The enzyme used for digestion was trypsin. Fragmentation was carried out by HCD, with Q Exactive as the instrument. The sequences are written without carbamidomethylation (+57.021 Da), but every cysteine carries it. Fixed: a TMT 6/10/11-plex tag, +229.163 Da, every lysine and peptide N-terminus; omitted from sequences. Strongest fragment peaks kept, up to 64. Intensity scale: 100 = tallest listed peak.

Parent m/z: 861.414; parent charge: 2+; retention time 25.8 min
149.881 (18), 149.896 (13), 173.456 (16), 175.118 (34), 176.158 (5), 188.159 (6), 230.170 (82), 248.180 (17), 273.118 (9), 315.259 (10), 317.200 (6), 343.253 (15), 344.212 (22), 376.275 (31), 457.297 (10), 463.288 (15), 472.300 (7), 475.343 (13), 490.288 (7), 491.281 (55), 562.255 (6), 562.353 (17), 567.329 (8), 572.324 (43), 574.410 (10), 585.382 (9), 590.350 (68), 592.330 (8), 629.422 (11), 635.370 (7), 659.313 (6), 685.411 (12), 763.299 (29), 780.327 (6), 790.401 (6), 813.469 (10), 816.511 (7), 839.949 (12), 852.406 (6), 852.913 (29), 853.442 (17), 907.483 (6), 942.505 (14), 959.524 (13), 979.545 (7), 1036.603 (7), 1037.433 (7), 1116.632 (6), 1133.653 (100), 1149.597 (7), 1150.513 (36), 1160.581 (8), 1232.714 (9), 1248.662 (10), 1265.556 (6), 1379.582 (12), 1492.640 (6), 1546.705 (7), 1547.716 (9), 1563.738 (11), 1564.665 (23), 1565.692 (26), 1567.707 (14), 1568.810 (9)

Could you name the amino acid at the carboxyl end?
Arginine, i.e. R.

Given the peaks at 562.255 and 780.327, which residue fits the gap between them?
The residue mass of tryptophan (W) with dioxidation is 218.069, which matches the gap of 218.072.

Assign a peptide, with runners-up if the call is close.
  LNDLQEW[Dioxidation]SGQDR: strong

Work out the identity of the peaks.
y1 (175.118), y5 (562.255), y6 (780.327), y8 (1037.433), y9 (1150.513), y10 (1265.556), y11 (1379.582), b1 (343.253), b2 (457.297), b3 (572.324), b4 (685.411), b5 (813.469), b6 (942.505), b7 (1160.581), b11 (1547.716), y2-NH3 (273.118), y6-NH3 (763.299), a1 (315.259), p-H2O++ (852.406), p-NH3++ (852.913), cleaved tag (230.170)

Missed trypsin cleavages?
None present.